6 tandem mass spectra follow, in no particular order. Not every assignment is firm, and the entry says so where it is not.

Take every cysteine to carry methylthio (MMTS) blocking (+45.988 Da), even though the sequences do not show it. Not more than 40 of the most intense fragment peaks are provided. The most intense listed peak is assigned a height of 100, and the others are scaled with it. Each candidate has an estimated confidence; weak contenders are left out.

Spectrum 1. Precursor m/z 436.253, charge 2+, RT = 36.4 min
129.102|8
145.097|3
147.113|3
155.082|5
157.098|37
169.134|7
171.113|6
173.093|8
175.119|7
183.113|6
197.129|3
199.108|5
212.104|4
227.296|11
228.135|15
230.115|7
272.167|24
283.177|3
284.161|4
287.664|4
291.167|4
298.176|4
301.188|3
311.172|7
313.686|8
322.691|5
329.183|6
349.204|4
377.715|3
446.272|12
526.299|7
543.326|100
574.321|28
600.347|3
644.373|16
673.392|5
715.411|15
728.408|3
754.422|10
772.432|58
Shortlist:
1. VGATPGLTR	99%
PTMs: none
Matched intensity: 81%
Bonds covered: 6 of 8
Fragment matches:
129.102  a2
145.097  int AT-CO
155.082  int PG
157.098  b2
171.113  int GL
173.093  int AT
175.119  y1
199.108  int TP
212.104  int GAT-H2O
228.135  b3
230.115  int GAT
272.167  y5++
301.188  a4
311.172  b4-H2O
313.686  y6-H2O++
322.691  y6++
329.183  b4
349.204  y7-H2O++
377.715  y8-H2O++
446.272  y4
526.299  y5-NH3
543.326  y5
644.373  y6
715.411  y7
754.422  y8-H2O
772.432  y8

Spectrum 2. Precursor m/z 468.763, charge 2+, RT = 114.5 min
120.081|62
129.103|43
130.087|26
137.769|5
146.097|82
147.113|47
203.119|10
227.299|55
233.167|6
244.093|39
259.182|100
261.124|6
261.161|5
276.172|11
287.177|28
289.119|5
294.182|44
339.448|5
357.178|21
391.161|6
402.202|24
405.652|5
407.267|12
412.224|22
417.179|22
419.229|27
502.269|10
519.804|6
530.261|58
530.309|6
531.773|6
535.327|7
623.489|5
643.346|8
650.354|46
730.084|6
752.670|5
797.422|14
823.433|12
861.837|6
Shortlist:
1. [+26.0157]-LFDQIFK	90%
PTMs: an acetaldehyde adduct on the N-terminus
Matched intensity: 68%
Bonds covered: 6 of 6
Fragment matches:
120.081  imm F
129.103  y1-H2O
130.087  y1-NH3
147.113  y1
233.167  int IF-CO
244.093  int DQ
259.182  a2
261.161  int IF
276.172  y2-H2O
287.177  b2
294.182  y2
357.178  int DQI
391.161  int FDQ
402.202  b3
407.267  y3
502.269  a4
530.261  b4
535.327  y4
643.346  b5
650.354  y5
797.422  y6

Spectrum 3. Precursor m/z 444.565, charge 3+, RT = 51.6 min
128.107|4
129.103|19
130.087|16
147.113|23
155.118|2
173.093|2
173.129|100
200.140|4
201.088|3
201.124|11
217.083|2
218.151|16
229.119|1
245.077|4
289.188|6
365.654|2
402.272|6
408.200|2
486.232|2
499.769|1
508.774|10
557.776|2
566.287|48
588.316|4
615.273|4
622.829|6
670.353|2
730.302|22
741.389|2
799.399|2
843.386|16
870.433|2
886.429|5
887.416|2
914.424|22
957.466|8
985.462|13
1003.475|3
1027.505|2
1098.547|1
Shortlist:
1. [+43.0058]-NISQEDIISAAK	85%
PTMs: carbamylation on the N-terminus
Matched intensity: 34%
Bonds covered: 7 of 11
Fragment matches:
129.103  y1-H2O
130.087  y1-NH3
147.113  y1
200.140  y2-H2O
201.124  y2-NH3
218.151  y2
289.188  y3
486.232  b4
615.273  b5
730.302  b6
843.386  b7

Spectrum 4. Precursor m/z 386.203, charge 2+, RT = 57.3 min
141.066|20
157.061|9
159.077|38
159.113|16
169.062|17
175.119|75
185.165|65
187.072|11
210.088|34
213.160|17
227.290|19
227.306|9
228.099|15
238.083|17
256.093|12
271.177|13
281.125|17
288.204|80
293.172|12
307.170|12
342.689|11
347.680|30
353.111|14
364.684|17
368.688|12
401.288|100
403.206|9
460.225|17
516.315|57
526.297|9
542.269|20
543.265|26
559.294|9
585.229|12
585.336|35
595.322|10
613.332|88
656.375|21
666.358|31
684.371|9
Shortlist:
1. DADS[-18.0106]LLR	50%
2. DAD[-18.0106]SLLR	40%
Localization is not certain.
Fragment matches (top candidate):
159.077  a2
169.062  b2-H2O
175.119  y1
187.072  b2
238.083  int ADS[-18.0106]-H2O
256.093  int ADS[-18.0106]
271.177  y2-NH3
288.204  y2
293.172  y5++
353.111  b4-H2O
401.288  y3
585.336  y5
656.375  y6

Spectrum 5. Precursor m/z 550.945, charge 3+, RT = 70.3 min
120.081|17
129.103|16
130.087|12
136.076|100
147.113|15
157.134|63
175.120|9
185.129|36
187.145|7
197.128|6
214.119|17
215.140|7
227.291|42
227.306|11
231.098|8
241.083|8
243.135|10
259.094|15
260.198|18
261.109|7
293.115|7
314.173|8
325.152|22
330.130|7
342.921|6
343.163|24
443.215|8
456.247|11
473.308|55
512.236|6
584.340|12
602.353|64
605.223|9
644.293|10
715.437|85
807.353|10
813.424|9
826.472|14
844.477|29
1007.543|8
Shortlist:
1. ALEESNYELEGK[+27.9949]IK	90%
PTMs: formylation on K12
Matched intensity: 84%
Bonds covered: 10 of 13
Protein: Keratin, type I cytoskeletal 10 (KRT10, P13645)
Fragment matches:
129.103  y1-H2O
130.087  y1-NH3
136.076  imm Y
147.113  y1
157.134  a2
185.129  b2
214.119  int GK[+27.9949]
215.140  int LE-CO
231.098  int EE-CO
241.083  int EE-H2O
243.135  int LE
259.094  int EE
260.198  y2
293.115  int YE
314.173  b3
325.152  int EGK[+27.9949]-H2O
343.163  int EGK[+27.9949]
443.215  b4
456.247  int LEGK[+27.9949]
473.308  y4
512.236  b5-H2O
584.340  y5-H2O
602.353  y5
644.293  b6
715.437  y6
807.353  b7
826.472  y7-H2O
844.477  y7
1007.543  y8

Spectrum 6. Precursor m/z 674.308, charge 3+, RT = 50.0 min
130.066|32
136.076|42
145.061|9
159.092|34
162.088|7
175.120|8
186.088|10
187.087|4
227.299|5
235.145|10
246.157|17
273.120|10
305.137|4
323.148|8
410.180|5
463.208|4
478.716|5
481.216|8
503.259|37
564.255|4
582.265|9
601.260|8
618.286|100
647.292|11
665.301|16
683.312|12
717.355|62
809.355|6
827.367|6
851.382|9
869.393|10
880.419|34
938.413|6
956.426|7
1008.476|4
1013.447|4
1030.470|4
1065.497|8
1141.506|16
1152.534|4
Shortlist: no peptide assigned

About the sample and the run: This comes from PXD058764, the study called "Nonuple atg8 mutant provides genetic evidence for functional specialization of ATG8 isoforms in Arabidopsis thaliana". The analysed material came from Arabidopsis thaliana. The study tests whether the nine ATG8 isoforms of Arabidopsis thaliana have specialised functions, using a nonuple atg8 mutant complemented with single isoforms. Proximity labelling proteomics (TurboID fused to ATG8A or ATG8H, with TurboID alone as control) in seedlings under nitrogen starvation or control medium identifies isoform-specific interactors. Experimental condition: strain: Col-0; material: seedlings, 7-day-old; extract: streptavidin pull-down of biotinylated proteins, on-bead trypsin digest. Protease for the digest: trypsin. The mass spectrometer used was Orbitrap Exploris 480, with HCD as the fragmentation method.